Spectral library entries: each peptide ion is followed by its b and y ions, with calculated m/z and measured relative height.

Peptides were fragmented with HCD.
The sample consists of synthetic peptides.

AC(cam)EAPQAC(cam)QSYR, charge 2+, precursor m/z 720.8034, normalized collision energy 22
175.119/2 (y1+)
232.075/34 (b2+)
338.182/3 (y2+)
361.118/31 (b3+)
425.214/5 (y3+)
432.155/49 (b4+)
505.230/25 (y8++)
529.208/1 (b5+)
540.748/9 (y9++)
553.273/4 (y4+)
605.269/3 (y10++)
657.266/3 (b6+)
685.285/5 (y11++)
713.304/11 (y5+)
728.303/5 (b7+)
784.341/10 (y6+)
888.334/2 (b8+)
912.399/3 (y7+)
1009.452/100 (y8+)
1016.392/2 (b9+)
1080.489/17 (y9+)
1103.424/2 (b10+)
1209.532/16 (y10+)
1266.488/2 (b11+)

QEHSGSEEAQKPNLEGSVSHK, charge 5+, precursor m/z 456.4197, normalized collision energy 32
147.113/10 (y1+)
186.106/2 (y3++)
235.640/3 (y4++)
279.156/9 (y5++)
284.172/27 (y2+)
307.666/15 (y6++)
324.170/2 (y9+++)
371.204/59 (y3+)
395.167/3 (b3+)
442.673/11 (b8++)
470.272/20 (y4+)
534.278/10 (y10++)
539.221/3 (b5+)
557.304/16 (y5+)
598.325/18 (y11++)
614.326/100 (y6+)
626.253/3 (b6+)
697.873/6 (y13++)
711.816/10 (b13++)
743.368/27 (y7+)
755.295/10 (b7+)
856.452/6 (y8+)
884.338/8 (b8+)
955.375/3 (b9+)
1083.434/8 (b10+)

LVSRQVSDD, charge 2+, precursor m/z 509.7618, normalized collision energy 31
134.045/13 (y1+)
213.160/24 (b2+)
249.072/24 (y2+)
292.679/2 (b5++)
336.104/10 (y3+)
342.214/2 (b6++)
385.730/2 (b7++)
443.243/2 (b8++)
453.220/1 (y8++)
456.293/3 (b4+)
584.352/10 (b5+)
683.420/29 (b6+)
719.332/4 (y6+)
770.452/20 (b7+)
806.364/100 (y7+)
885.479/10 (b8+)
905.432/16 (y8+)

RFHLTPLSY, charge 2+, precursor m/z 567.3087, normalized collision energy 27
182.081/20 (y1+)
269.113/40 (y2+)
304.177/3 (b2+)
328.187/13 (b5++)
376.714/24 (b6++)
382.197/2 (y3+)
433.256/25 (b7++)
441.236/9 (b3+)
476.772/21 (b8++)
479.250/44 (y4+)
554.320/19 (b4+)
580.298/9 (y5+)
655.367/100 (b5+)
830.441/1 (y7+)
865.504/41 (b7+)
952.536/12 (b8+)